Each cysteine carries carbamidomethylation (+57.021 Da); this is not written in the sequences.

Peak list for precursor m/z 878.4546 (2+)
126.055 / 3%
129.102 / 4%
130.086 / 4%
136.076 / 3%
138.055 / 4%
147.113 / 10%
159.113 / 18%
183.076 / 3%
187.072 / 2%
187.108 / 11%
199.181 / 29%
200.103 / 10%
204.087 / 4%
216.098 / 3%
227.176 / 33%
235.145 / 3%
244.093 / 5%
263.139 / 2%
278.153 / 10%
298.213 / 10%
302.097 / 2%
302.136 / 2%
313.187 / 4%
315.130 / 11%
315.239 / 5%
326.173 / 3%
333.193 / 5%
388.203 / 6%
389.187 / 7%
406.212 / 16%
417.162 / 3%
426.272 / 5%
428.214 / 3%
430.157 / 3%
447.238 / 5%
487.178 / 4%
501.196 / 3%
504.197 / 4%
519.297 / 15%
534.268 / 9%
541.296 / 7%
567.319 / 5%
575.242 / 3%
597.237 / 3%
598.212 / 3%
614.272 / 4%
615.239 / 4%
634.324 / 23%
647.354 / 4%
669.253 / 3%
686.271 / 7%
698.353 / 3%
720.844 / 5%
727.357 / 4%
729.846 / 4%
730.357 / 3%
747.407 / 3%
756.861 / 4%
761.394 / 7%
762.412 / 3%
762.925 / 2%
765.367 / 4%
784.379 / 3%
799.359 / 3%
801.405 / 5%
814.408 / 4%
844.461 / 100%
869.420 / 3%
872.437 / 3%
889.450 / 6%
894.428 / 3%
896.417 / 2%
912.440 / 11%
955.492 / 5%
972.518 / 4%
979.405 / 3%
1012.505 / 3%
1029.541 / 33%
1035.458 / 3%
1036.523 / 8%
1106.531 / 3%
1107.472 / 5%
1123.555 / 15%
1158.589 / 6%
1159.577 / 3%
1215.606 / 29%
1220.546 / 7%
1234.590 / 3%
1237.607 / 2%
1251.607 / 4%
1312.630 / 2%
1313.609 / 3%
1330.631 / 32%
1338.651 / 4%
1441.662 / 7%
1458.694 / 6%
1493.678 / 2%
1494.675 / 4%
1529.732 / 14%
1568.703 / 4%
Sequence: ILAQDGEGQPIDIQMK
Posterior probability: 0.99
Mods: none; Formula: C75H126N20O26S; Calculated monoisotopic mass: 1754.8873 Da; Share of listed intensity explained: 69%; Bond coverage: 14 of 15; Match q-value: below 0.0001; Protein match: Filamin-B (Flnb, Q80X90); Protein positions: 682-697; Observed mass: 1754.895 Da
Annotated peaks: 147.113 y1, 278.153 y2, 406.212 y3, 519.297 y4, 634.324 y5, 747.407 y6, 844.461 y7, 972.518 y8, 1029.541 y9, 1158.589 y10, 1215.606 y11, 1330.631 y12, 1458.694 y13, 729.846 y13(2+), 1529.732 y14, 765.367 y14(2+), 227.176 b2, 298.213 b3, 426.272 b4, 541.296 b5, 727.357 b7, 784.379 b8, 912.440 b9, 1237.607 b12, 129.102 y1-H2O, 130.086 y1-NH3, 388.203 y3-H2O, 389.187 y3-NH3, 955.492 y8-NH3, 1012.505 y9-NH3, 1312.630 y12-H2O, 1313.609 y12-NH3, 1441.662 y13-NH3, 720.844 y13-H2O(2+), 756.861 y14-NH3(2+), 894.428 b9-H2O, 199.181 a2, 187.072 int GE, 200.103 int AQ, 216.098 int QD-CO, 244.093 int QD, 302.097 int DGE, 313.187 int LAQ, 315.130 int AQD, 326.173 int PID, 428.214 int LAQD, 430.157 int QDGE, 698.353 int PIDIQM

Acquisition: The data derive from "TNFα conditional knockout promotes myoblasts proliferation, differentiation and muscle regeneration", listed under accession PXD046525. Taxon: Mus musculus. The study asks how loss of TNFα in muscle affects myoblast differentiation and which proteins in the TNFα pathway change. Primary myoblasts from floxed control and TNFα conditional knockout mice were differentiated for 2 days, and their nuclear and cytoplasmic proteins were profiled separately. Experimental condition: material: primary myoblasts; genotype: floxed control (Tnf flox); time: 2 days differentiation; extract: cytoplasmic protein fraction. Protein cleavage by trypsin. Mass spectrometer: Orbitrap Exploris 480. Fragmentation method: HCD.